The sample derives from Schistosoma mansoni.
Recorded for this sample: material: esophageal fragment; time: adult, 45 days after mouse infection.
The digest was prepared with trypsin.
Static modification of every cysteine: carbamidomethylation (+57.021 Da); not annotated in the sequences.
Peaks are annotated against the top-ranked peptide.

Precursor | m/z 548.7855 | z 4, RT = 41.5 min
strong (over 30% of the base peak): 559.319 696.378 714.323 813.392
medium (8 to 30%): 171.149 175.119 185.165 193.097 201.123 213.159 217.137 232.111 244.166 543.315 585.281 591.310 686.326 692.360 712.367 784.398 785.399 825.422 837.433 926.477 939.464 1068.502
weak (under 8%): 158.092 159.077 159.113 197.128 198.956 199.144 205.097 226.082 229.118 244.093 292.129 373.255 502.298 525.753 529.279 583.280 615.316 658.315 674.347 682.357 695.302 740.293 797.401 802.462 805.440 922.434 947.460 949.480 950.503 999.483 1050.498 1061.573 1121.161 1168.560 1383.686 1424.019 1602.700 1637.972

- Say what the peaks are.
  m/z 175.119: y(1) +R
m/z 373.255: y(3) +VV
m/z 502.298: y(4) +E
m/z 559.319: y(5) +G
m/z 696.378: y(6) +H
m/z 825.422: y(7) +E
m/z 939.464: y(8) +N
m/z 1068.502: y(9) +E
m/z 585.281: b(5)
m/z 714.323: b(6) +E
m/z 813.392: b(7) +V
m/z 926.477: b(8) +L
m/z 158.092: y(1)-NH3
m/z 922.434: y(8)-NH3
m/z 1050.498: y(9)-H2O
m/z 525.753: y(9)-H2O^2+
m/z 686.326: a(6)
m/z 785.399: a(7)
m/z 171.149: internal VV-CO
m/z 185.165: internal VL-CO
m/z 199.144: internal VV
m/z 201.123: internal EV-CO
m/z 213.159: internal VL
m/z 226.082: internal EN-H2O
m/z 229.118: internal EV
m/z 244.093: internal EN

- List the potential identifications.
  MARPEEVLVVENEHGEVVR, confident, 99%

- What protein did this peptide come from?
  Exportin-1 (A0A3Q0KKU4), residues 422 to 440.

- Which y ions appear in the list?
  y1, y3, y4, y5, y6, y7, y8 and y9.

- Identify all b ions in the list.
  b5, b6, b7 and b8.

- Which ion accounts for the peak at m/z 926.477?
  Peak m/z 926.477 -> b(8): the first 8 residues (MARPEEVL), charge 1+.